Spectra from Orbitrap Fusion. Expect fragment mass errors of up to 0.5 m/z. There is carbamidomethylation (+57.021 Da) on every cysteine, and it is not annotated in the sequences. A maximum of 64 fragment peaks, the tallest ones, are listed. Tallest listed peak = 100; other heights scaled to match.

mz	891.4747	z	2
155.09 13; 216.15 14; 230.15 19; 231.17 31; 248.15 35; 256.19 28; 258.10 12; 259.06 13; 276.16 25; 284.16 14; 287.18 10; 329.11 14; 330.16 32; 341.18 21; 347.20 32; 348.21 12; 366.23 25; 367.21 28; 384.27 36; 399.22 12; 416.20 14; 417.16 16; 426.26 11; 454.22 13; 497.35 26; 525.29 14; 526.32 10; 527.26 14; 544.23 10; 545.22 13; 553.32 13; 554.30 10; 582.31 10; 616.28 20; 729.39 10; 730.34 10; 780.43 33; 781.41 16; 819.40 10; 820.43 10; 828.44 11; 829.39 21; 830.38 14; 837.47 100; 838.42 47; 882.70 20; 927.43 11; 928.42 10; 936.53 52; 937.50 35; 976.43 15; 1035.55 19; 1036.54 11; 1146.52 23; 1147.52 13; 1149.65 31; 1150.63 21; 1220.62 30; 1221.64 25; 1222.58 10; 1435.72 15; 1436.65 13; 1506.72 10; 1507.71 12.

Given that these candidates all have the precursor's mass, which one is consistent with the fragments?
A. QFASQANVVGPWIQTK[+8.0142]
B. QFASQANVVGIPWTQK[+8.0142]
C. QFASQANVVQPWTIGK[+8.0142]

Answer A: QFASQANVVGPWIQTK[+8.0142].

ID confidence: confident
Explained peaks: y1 (155.09), a2 (248.15), y2 (256.19), b2-H2O (258.10), b2-NH3 (259.06), b2 (276.16), b3-H2O (329.11), b3-NH3 (330.16), b3 (347.20), y3-H2O (366.23), y3-NH3 (367.21), y3 (384.27), b4-H2O (416.20), b4-NH3 (417.16), y4 (497.35), b5-H2O (544.23), b5-NH3 (545.22), b6-NH3 (616.28), b7-H2O (729.39), y6 (780.43), y6 isotope (781.41), y7-NH3 (820.43), b8-H2O (828.44), b8-NH3 (829.39), b8-NH3 isotope (830.38), y7 (837.47), y7 isotope (838.42), parent-H2O 2+ (882.70), b9-H2O (927.43), y8 (936.53), y8 isotope (937.50), y9 (1035.55), y9 isotope (1036.54), y10 (1149.65), y10 isotope (1150.63), y11 (1220.62), y11 isotope (1221.64), y13 (1435.72), y13 isotope (1436.65), y14 (1506.72)